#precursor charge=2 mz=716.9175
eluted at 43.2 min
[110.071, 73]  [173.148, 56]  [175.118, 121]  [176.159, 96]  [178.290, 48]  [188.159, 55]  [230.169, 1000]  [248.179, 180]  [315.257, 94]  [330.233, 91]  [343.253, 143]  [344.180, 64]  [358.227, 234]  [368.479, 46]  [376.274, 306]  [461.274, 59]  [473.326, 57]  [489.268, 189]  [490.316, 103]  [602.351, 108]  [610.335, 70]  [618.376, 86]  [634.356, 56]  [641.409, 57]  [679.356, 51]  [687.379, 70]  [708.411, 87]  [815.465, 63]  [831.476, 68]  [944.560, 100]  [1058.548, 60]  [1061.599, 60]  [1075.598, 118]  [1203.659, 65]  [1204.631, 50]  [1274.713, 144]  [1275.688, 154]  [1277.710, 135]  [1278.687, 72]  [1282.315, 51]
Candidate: [TMT6plex]-QMLNVQNK[TMT6plex]
Match confidence: probable, 90%
Mods: a TMT 6/10/11-plex tag on the N-terminus and a TMT 6/10/11-plex tag on K8; Chemical formula: C56[13C]8H111N15[15N]2O17S; Calculated monoisotopic mass: 1431.8274 Da; Error: -4.8 ppm; Share of listed intensity explained: 54%; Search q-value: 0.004; Precursor neutral mass: 1431.820 Da
Interpreted peaks: 230.17 tag ion, 330.23 a1, 358.23 b1, 376.27 y1, 461.27 a2, 489.27 b2, 490.32 y2, 602.35 b3, 618.38 y3, 708.41 precursor-17^2+, 815.47 b5, 944.56 y6, 1075.60 y7

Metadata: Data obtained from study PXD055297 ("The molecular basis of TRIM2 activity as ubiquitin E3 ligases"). Species in the dataset: Homo sapiens and Mus musculus. Recorded for this sample: method: TMT isobaric labelling, high pH reversed-phase fractionation, nanoLC-MS/MS DDA; fraction: fraction 3. Digestion protease: trypsin. Spectra were acquired by HCD fragmentation.